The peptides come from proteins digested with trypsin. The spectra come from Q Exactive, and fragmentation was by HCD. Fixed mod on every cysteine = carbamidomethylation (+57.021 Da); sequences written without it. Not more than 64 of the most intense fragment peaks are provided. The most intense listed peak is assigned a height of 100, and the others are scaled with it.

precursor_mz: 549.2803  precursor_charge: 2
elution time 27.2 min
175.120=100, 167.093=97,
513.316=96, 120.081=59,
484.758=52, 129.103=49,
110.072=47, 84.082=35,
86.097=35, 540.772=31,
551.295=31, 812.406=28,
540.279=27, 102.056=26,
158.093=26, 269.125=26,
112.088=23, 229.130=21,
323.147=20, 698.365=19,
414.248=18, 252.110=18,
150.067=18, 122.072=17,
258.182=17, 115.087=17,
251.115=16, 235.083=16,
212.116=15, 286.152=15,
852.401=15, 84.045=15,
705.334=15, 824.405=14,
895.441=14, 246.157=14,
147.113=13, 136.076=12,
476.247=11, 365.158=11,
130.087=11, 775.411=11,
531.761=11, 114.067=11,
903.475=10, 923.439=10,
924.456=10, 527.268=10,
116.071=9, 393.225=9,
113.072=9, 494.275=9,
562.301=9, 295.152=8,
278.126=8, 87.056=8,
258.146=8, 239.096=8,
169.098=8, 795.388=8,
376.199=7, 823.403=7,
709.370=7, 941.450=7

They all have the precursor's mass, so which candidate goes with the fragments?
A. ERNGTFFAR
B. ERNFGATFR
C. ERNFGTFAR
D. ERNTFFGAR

ERNFGTFAR, option C. Matched ions (b and y): 10 for A, 8 for B, 12 for C and 9 for D.

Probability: 99%
Labelled peaks:
mz,ion
84.045,immonium E-H2O
87.056,immonium N
102.056,a1
112.088,immonium R-NH3
120.081,immonium F
158.093,y1-NH3
175.120,y1
229.130,y2-NH3
246.157,y2
269.125,b2-NH3
286.152,b2
376.199,y3-NH3
393.225,y3
476.247,y8-NH3^2
484.758,y8^2
494.275,y4
540.279,prec-H2O^2
540.772,prec-NH3^2
551.295,y5
698.365,y6
705.334,b6
795.388,y7-NH3
812.406,y7
824.405,a7
852.401,b7
895.441,a8
923.439,b8